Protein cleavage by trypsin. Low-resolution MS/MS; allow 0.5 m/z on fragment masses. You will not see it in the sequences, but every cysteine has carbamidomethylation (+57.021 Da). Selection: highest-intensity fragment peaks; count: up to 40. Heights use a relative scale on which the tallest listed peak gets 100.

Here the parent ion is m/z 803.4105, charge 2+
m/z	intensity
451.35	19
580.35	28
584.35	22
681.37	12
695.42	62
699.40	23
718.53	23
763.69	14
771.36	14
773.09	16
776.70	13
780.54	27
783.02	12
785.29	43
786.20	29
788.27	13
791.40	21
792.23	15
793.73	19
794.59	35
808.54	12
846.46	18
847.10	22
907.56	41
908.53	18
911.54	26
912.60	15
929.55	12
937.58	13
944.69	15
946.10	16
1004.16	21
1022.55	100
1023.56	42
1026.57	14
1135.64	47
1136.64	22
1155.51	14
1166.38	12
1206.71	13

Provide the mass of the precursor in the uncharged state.
The neutral mass is 1604.806 Da, from (m/z − 1.00728) × 2.

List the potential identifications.
AVDGGALDVLDEYIR
Est. probability: 99%

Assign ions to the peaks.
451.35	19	y3
580.35	28	y4
584.35	22	b7
681.37	12	b8-H2O
695.42	62	y5
699.40	23	b8
718.53	23	y13 2+
763.69	14	?
771.36	14	?
773.09	16	?
776.70	13	?
780.54	27	?
783.02	12	?
785.29	43	?
786.20	29	?
788.27	13	?
791.40	21	?
792.23	15	?
793.73	19	?
794.59	35	parent-H2O 2+
808.54	12	y6
846.46	18	?
847.10	22	?
907.56	41	y7
908.53	18	y7 isotope
911.54	26	b10
912.60	15	b10 isotope
929.55	12	?
937.58	13	?
944.69	15	?
946.10	16	?
1004.16	21	?
1022.55	100	y8
1023.56	42	y8 isotope
1026.57	14	b11
1135.64	47	y9
1136.64	22	y9 isotope
1155.51	14	b12
1166.38	12	?
1206.71	13	y10

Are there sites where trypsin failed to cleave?
No missed cleavages.